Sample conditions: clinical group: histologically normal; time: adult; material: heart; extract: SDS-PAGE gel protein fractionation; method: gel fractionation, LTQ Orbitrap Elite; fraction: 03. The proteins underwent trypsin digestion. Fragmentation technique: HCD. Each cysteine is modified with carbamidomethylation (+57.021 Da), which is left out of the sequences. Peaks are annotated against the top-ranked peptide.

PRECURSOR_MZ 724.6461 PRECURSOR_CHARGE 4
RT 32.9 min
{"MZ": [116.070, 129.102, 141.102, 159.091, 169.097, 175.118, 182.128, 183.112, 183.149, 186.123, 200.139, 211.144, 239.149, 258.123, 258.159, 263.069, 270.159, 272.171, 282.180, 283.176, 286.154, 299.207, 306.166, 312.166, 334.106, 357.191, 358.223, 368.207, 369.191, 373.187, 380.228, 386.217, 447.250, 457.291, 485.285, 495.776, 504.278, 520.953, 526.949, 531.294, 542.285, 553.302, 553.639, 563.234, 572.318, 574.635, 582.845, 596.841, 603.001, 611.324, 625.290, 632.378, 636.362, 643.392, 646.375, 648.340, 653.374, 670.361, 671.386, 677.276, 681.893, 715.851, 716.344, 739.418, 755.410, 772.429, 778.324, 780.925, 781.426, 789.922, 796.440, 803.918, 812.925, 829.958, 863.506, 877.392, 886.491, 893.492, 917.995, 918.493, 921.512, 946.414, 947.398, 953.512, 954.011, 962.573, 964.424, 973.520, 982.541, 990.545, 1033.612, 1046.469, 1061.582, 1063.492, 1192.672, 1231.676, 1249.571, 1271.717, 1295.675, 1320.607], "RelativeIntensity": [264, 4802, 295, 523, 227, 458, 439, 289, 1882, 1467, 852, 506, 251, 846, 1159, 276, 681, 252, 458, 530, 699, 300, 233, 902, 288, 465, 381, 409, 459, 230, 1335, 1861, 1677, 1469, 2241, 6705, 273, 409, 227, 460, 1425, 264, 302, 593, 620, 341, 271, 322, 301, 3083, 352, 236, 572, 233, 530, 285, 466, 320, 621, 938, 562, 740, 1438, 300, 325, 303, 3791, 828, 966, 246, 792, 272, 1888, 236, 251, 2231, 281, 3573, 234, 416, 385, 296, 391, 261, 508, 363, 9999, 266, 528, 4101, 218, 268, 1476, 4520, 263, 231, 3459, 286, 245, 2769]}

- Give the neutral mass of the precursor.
  Taking the proton mass 1.00728 off the m/z and then multiplying by 4 gives 2894.555 Da.

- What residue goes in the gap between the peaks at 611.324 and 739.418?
  Gap of 128.094 observed, consistent with residue mass 128.095 for lysine (K).

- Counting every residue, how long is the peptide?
  Peptide length = 28 residues.

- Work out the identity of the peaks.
  495.78,y9++
990.55,y9
893.49,y8
611.32,y5
812.93,b16++
386.22,y3
447.25,y8++
1061.58,y10
542.29,b16+++
380.23,int PPGK
312.17,b4-H2O
796.44,y7
636.36,y12++
681.89,b14++
283.18,int GKP
646.38,b13++
982.54,b10
954.01,b19++ isotope
653.37,int PSRPSK
531.29,y10++
175.12,y1
282.18,int PIA
918.49,b18++ isotope
574.64,b17+++
755.41,b15++
596.84,b12++
670.36,b7
739.42,y6
334.11,int AM[Oxidation]D
1271.72,y12
803.92,b16-H2O++
973.52,y9-NH3
1192.67,b12
953.51,b19++
272.17,y2
918.00,b18++
306.17,y5++

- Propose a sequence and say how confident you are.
  GSGKPSRPSKPIVAM[Oxidation]DPIAPPGKPQNPR, 0.99

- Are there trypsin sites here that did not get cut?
  It has none.

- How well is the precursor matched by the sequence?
  By calculation the m/z is 724.6460, which means an error of +0.1 ppm.